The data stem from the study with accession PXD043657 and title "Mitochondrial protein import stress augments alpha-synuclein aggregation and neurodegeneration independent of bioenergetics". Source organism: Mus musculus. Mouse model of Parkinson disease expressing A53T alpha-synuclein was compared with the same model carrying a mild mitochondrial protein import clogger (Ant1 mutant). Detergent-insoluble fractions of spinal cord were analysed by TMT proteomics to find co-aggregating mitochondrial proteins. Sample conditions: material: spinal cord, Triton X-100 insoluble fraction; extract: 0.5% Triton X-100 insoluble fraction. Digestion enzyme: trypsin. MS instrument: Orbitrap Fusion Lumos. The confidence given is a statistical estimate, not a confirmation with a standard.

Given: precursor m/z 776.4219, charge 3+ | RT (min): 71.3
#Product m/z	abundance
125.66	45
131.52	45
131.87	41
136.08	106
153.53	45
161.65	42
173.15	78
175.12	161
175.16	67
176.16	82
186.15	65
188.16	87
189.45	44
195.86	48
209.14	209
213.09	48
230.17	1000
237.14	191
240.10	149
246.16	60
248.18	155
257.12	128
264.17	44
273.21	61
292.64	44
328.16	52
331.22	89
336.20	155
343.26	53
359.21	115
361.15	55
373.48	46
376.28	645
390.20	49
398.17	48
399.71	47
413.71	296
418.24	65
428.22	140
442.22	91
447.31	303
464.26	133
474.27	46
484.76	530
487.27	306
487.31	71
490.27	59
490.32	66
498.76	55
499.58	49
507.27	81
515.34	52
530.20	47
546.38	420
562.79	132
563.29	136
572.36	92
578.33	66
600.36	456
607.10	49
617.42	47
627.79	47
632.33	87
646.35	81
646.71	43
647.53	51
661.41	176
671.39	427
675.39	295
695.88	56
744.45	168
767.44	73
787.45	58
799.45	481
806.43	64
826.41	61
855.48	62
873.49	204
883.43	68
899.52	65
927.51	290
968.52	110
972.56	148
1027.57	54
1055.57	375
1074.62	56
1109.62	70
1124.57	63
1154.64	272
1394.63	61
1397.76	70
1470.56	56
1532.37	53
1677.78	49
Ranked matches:
- (+229.16)-EQLAQQQVHVEM(+15.99)DVAK(+229.16), 99%
Molecular formula: C94[13C]8H169N25[15N]2O32S; Calculated mass: 2326.2357 Da; Error: +3.5 ppm; Matched intensity: 53%; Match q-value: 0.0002; Taxon: Mus musculus; Neutral mass: 2326.244 Da; Residues whose order the peaks leave open: E11-M12
Assigned peaks:
m/z 230.17: intact tag
m/z 328.16: AQQ internal
m/z 331.22: a1
m/z 336.20: VHV internal
m/z 359.21: b1
m/z 376.28: y1
m/z 447.31: y2
m/z 464.26: QVHV internal
m/z 487.27: b2
m/z 546.38: y3
m/z 572.36: a3
m/z 600.36: b3
m/z 646.35: b9(2+)
m/z 661.41: y4
m/z 671.39: b4
m/z 695.88: b10(2+)
m/z 744.45: y5-64
m/z 799.45: b5
m/z 873.49: y6-64
m/z 899.52: a6
m/z 927.51: b6
m/z 972.56: y7-64
m/z 1027.57: a7
m/z 1055.57: b7
m/z 1109.62: y8-64
m/z 1154.64: b8